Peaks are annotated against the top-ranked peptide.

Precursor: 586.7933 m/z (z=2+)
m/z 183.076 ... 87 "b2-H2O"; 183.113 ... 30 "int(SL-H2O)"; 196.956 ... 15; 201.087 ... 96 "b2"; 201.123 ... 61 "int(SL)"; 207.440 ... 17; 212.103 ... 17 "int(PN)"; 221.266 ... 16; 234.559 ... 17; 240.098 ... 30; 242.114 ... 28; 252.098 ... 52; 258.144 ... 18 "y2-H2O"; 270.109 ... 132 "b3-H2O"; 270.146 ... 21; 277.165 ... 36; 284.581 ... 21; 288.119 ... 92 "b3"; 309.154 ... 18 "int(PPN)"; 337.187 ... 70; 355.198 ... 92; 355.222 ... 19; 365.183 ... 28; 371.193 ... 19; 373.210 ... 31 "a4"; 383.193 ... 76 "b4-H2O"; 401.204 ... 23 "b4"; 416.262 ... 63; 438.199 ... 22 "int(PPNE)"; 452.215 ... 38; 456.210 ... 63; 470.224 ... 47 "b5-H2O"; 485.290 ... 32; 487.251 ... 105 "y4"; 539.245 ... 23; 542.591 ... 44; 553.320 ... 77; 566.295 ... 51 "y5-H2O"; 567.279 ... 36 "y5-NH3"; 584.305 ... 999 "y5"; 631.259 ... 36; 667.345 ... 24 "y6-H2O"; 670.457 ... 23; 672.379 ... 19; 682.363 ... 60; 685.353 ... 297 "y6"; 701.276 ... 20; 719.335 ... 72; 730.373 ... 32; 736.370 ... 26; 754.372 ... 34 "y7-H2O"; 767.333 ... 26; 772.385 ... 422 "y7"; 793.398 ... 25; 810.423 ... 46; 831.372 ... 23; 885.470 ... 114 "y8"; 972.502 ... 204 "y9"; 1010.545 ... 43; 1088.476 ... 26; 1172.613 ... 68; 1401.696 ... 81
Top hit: EASLSTPPNEK [98%]
Theoretical neutral mass: 1171.5721 Da
Error: -0.0 ppm
Intensity explained: 68%
Bonds covered: 6 of 10
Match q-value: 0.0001
Species: Saccharomyces cerevisiae
Precursor neutral mass: 1171.572 Da
Order taken from the database: E1-A2, P8-K11

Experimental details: Biological source: Saccharomyces cerevisiae. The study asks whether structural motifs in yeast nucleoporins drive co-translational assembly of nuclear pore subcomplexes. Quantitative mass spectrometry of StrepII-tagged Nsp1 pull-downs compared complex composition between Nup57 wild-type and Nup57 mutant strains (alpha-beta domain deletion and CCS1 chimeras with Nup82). The sample: material: affinity pull-down eluate. Digestion: trypsin. Instrument used: Orbitrap Fusion Lumos. Fragment peaks have been charge-reduced to 1+ wherever their charge could be determined.